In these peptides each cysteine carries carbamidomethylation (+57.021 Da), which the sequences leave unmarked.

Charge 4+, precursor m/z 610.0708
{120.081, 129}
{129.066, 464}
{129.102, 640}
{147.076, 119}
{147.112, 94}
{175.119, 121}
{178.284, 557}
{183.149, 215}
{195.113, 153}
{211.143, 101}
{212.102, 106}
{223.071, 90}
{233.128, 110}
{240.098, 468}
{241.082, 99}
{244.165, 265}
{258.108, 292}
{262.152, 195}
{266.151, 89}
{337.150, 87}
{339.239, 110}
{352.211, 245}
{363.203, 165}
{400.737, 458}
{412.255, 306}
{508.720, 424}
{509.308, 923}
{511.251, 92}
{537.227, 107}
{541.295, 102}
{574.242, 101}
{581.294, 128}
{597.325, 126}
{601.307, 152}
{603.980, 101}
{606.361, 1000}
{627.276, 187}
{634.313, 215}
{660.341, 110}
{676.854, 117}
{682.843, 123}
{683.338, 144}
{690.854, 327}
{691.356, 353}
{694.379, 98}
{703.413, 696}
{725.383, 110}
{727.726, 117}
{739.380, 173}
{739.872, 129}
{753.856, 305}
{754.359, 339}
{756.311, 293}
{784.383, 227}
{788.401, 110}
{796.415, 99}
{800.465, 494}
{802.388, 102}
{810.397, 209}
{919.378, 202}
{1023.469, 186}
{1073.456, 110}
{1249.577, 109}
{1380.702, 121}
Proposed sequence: EQPLKSDQDPEKELPPPPPAPK [0.90]
Modified residues: none | Chemical formula: C109H173N27O36 | Theoretical neutral mass: 2436.2537 Da | Error: +0.2 ppm | Bond coverage: 8 of 21 | Protein's organism: Mus musculus
Peak assignments: 129.102 y1-18, 147.112 y1, 183.149 internal-PL-28, 195.113 internal-PP, 211.143 internal-PL, 240.098 b2-18, 241.082 b2-17, 244.165 y2, 258.108 b2, 266.151 internal-PPA, 337.150 b3-18, 339.239 internal-PLK, 352.211 y7^2, 363.203 internal-PPPA, 400.737 y8^2, 412.255 y4, 509.308 y5, 541.295 internal-PLKSD, 597.325 internal-PEKEL, 606.361 y6, 694.379 internal-PEKELP, 703.413 y7, 753.856 b13-18^2, 754.359 b13-18^2 isotope, 800.465 y8, 810.397 b14-18^2, 1023.469 b9-18, 1249.577 b11-18

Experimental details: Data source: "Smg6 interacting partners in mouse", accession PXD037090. Organism of origin: Mus musculus. Sample conditions: material: chromatoid body from testis; genotype: control (Smg6 floxed, Ngn3-Cre negative); extract: DDX4 immunoprecipitation (chromatoid body isolation). Peptides were produced with trypsin as the protease. The mass spectrometer used was LTQ Orbitrap Elite, with HCD as the fragmentation method.